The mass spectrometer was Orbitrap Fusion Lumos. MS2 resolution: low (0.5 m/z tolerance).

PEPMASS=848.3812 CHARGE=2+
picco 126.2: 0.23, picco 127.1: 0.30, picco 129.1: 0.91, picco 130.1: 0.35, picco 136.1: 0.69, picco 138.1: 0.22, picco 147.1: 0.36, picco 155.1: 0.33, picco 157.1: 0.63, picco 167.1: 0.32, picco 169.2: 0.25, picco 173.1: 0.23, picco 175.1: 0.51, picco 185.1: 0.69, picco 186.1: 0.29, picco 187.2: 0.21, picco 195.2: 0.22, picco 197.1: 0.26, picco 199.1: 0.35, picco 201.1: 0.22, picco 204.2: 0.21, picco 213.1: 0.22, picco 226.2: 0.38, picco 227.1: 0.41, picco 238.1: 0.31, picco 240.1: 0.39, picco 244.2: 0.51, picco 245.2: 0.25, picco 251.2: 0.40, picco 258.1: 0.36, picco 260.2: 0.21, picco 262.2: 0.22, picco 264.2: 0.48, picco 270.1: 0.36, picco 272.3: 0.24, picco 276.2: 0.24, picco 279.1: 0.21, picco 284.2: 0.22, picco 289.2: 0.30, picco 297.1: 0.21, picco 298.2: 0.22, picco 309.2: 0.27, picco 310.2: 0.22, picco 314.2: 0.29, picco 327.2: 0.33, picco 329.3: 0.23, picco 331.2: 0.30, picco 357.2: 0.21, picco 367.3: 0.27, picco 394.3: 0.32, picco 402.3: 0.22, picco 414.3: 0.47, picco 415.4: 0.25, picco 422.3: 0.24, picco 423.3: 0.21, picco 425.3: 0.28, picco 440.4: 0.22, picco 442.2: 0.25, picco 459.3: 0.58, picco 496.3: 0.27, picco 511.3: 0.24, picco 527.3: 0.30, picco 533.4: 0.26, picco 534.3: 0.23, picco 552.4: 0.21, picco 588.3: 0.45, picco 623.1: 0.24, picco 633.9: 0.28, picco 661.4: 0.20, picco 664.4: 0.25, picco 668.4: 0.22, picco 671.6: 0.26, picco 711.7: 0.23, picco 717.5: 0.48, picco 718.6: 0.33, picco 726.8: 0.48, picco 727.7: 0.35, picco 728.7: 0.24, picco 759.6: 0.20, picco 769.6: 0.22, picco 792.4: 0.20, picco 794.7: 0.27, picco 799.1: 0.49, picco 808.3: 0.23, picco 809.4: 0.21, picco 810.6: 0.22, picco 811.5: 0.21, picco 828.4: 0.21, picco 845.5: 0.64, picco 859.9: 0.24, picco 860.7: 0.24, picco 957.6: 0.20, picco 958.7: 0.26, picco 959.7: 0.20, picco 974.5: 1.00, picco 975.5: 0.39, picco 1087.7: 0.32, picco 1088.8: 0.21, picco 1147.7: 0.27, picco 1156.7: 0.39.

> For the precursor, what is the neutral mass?
1694.748 Da = 2 × (m/z − 1.00728).

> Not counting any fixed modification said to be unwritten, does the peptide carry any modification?
Yes, the peptide has phosphorylation on S5.

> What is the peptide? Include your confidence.
AIEQS(ph)IEQEEGLNR
Certainty: 0.99
Competing matches: nothing close

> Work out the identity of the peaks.
175.1 [y1], 289.2 [y2], 402.3 [y3], 459.3 [y4], 588.3 [y5], 717.5 [y6], 845.5 [y7], 974.5 [y8], 1087.7 [y9], 185.1 [b2], 314.2 [b3], 442.2 [b4], 167.1 [b2-H2O], 511.3 [b5-H3PO4], 157.1 [a2 or y1-H2O], 414.3 [a4 or y7-H2O 2+], 799.1 [precursor-H3PO4 2+], 975.5 [y8 13C], 1088.8 [y9 13C]

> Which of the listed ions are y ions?
y1, y2, y3, y4, y5, y6, y7, y8 and y9.